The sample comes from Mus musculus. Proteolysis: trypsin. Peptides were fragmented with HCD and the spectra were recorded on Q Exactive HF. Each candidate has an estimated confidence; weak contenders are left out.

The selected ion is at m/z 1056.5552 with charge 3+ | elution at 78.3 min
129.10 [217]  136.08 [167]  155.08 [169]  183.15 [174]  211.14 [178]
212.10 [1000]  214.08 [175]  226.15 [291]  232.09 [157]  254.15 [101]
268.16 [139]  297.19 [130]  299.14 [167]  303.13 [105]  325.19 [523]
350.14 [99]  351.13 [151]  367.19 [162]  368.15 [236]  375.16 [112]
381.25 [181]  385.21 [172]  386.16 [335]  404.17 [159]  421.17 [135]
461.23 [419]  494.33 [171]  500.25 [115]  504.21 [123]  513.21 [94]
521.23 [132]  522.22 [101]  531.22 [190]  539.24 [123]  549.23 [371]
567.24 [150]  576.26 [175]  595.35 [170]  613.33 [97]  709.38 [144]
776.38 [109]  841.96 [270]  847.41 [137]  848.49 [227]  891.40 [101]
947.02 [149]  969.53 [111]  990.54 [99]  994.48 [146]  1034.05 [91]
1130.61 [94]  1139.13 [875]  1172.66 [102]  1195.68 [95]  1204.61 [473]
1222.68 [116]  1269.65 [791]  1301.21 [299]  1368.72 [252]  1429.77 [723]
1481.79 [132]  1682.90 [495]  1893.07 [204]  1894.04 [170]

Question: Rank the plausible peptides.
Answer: SSGATYPNIPLSSPLPGVPKPIFATVDGQEK (prob. 99%)

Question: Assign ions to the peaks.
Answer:
y(1)-H2O	129.10
Imm-Y	136.08
PG internal	155.08
IP-CO internal	183.15
IP internal	211.14
PN internal	212.10
b(3)-H2O	214.08
PK internal	226.15
b(3)	232.09
PGV internal	254.15
LPG internal	268.16
b(4)	303.13
PNI internal	325.19
YPN internal	375.16
PLSS internal	385.21
b(5)-H2O	386.16
b(5)	404.17
y(4)	461.23
a(6)	539.24
b(6)-H2O	549.23
b(6)	567.24
y(5)	576.26
PLSSPL internal	595.35
y(7)	776.38
y(16) 2+	841.96
y(8)	847.41
y(18) 2+	947.02
y(19) 2+	990.54
y(9)	994.48
y(20) 2+	1034.05
y(22)-NH3 2+	1130.61
y(22) 2+	1139.13
y(23) 2+	1195.68
y(11)	1204.61
y(25) 2+	1301.21
y(13)	1429.77
y(16)	1682.90

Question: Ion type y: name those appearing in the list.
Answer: y4, y5, y7, y8, y9, y11, y13, y16, y18, y19, y20, y22, y23 and y25.

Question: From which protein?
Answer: Mitochondrial-processing peptidase subunit alpha (Pmpca, Q9DC61), residues 33 to 63.

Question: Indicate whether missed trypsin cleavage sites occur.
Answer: Count: 0.

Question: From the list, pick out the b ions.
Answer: b3, b4, b5 and b6.